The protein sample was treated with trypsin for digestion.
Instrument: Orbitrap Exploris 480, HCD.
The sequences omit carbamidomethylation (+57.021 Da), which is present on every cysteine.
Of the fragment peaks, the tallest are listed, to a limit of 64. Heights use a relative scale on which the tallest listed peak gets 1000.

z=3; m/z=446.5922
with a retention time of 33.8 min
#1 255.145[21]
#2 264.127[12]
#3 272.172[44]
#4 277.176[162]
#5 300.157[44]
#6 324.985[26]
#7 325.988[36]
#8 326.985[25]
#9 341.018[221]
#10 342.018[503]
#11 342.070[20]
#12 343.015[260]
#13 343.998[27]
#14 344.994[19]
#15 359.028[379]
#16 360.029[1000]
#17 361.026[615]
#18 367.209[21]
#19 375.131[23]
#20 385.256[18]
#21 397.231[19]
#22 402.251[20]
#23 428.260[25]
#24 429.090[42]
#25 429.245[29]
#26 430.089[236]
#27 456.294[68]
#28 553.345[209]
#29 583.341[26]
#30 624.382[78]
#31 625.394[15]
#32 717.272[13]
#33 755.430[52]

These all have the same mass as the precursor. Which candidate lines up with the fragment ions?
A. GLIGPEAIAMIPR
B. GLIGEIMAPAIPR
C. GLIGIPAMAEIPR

GLIGEIMAPAIPR, option B.

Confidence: firm
Annotation: 255.145 is y2-17, 272.172 is y2, 277.176 is y5^2, 385.256 is y3, 456.294 is y4, 553.345 is y5, 583.341 is b6, 624.382 is y6, 755.430 is y7